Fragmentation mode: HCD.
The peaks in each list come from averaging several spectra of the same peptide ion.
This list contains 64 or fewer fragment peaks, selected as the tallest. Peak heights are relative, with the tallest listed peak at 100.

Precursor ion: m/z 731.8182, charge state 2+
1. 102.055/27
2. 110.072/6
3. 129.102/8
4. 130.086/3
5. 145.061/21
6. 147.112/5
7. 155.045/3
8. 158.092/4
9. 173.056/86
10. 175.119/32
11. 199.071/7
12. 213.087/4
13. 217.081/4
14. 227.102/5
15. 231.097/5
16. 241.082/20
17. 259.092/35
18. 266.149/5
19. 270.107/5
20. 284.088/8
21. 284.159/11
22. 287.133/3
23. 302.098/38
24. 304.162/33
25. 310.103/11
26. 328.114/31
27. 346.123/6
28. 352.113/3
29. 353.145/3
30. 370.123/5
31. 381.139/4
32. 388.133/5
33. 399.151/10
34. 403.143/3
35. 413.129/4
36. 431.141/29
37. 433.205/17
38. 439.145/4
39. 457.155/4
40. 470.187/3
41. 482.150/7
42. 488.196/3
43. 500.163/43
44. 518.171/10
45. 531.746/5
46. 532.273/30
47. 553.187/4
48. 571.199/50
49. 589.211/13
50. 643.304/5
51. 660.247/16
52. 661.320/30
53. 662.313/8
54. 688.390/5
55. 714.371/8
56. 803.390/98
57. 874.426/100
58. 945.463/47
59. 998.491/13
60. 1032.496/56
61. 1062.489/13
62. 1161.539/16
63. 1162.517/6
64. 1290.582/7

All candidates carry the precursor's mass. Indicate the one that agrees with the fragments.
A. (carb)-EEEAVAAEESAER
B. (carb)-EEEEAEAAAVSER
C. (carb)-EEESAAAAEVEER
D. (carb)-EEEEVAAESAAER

Option C, (carb)-EEESAAAAEVEER. A count of matched b and y ions gives 8 for A, 8 for B, 17 for C and 9 for D.

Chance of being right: 99%
Assigned peaks: 102.055 imm(E), 145.061 a1, 158.092 y1-NH3, 173.056 b1, 175.119 y1, 199.071 internal ES-H2O, 217.081 internal ES, 231.097 internal EE-CO, 241.082 internal EE-H2O, 259.092 internal EE, 284.088 b2-H2O, 287.133 y2-NH3, 302.098 b2, 304.162 y2, 328.114 internal EES-H2O, 346.123 internal EES, 403.143 a3, 413.129 b3-H2O, 431.141 b3, 433.205 y3, 500.163 b4-H2O, 518.171 b4, 532.273 y4, 571.199 b5-H2O, 589.211 b5, 643.304 y5-H2O, 660.247 b6, 661.320 y5, 662.313 y5 13C, 803.390 y7, 874.426 y8, 945.463 y9, 1032.496 y10, 1161.539 y11, 1290.582 y12